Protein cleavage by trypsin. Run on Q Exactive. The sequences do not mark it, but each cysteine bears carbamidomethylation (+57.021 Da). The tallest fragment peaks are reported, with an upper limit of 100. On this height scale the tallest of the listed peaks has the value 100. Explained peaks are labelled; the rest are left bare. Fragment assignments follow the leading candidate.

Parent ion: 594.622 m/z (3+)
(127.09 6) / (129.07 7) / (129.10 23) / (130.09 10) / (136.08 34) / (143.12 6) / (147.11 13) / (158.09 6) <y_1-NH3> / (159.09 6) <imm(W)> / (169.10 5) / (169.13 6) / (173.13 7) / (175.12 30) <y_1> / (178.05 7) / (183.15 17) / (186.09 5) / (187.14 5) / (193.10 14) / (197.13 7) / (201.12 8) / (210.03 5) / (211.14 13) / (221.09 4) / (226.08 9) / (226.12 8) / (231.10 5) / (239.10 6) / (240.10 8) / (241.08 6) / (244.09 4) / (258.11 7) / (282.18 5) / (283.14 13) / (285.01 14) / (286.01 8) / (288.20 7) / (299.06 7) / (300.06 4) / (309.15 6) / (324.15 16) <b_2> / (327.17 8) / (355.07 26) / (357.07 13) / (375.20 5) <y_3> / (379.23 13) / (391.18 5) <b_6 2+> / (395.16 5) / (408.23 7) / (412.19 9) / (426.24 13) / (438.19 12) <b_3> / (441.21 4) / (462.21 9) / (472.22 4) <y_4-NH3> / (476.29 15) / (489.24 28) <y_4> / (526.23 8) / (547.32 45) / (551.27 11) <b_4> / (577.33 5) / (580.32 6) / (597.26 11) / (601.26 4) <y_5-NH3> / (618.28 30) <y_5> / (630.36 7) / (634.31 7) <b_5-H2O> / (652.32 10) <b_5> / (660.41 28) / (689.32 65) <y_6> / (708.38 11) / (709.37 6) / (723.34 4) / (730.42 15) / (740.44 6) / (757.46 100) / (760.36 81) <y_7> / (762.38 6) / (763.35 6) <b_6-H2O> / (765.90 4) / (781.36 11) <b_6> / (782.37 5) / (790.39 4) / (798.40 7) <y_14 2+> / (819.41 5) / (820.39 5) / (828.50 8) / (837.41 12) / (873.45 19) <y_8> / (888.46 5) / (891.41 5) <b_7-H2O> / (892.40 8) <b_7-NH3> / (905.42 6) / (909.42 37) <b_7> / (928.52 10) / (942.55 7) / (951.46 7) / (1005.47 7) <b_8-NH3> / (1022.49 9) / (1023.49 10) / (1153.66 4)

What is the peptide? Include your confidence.
WHNLTEQIAAENAER, very strong, 99%
Apparently also in the isolation window: VPAGTPGQENAPLATSIR (3+), giving 197.13 = b_2, 288.20 = y_2, 426.24 = b_5, 476.29 = y_4, 547.32 = y_5, 660.41 = y_6, 757.46 = y_7, 828.50 = y_8, 837.41 = b_9, 951.46 = b_10, 1022.49 = b_11